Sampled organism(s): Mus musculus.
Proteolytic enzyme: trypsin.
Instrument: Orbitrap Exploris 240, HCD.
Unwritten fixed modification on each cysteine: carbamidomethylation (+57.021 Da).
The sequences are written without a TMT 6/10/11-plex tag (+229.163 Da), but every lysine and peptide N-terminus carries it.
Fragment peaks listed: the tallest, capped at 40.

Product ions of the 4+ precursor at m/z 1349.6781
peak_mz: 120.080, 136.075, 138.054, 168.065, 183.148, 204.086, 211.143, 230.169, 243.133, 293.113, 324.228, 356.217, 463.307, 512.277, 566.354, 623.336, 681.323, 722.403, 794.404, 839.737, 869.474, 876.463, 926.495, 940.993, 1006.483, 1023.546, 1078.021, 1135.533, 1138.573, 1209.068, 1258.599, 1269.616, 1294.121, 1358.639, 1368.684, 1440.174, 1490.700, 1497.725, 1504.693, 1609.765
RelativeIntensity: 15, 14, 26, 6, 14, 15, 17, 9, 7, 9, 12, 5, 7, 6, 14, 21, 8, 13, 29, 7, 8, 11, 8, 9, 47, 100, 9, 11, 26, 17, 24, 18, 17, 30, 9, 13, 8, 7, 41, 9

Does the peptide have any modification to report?
No modifications to list.

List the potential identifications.
GCSFLPDPYQKQCDDFVAEYEPLLLEILVEVMDPGFVCSK
Confidence in the match: 99%

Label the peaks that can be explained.
| m/z | ion |
|---|---|
| 120.080 | immonium F |
| 136.075 | immonium Y |
| 183.148 | internal LP-28 |
| 211.143 | internal LP |
| 230.169 | intact tag |
| 243.133 | internal LE |
| 293.113 | internal EY |
| 324.228 | internal PLL |
| 356.217 | internal LLE |
| 463.307 | y2 |
| 512.277 | y7^2+ |
| 566.354 | internal PLLLE |
| 623.336 | y3 |
| 681.323 | b4 |
| 722.403 | y4 |
| 794.404 | b5 |
| 869.474 | y5 |
| 876.463 | b11^2+ |
| 926.495 | y6 |
| 1006.483 | b7 |
| 1023.546 | y7 |
| 1078.021 | b14^2+ |
| 1135.533 | b15^2+ |
| 1138.573 | y8 |
| 1209.068 | b16^2+ |
| 1258.599 | b17^2+ |
| 1269.616 | y9 |
| 1294.121 | b18^2+ |
| 1358.639 | b19^2+ |
| 1368.684 | y10 |
| 1440.174 | b20^2+ |
| 1497.725 | y11 |
| 1504.693 | b21^2+ |
| 1609.765 | b23^2+ |

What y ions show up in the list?
y2, y3, y4, y5, y6, y7, y8, y9, y10 and y11.

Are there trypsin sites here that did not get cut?
1, namely after K11.

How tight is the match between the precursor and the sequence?
We calculate m/z 1349.6778, so the error is +0.2 ppm.

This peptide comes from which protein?
Prosaposin (Psap, Q61207), residues 472 to 511.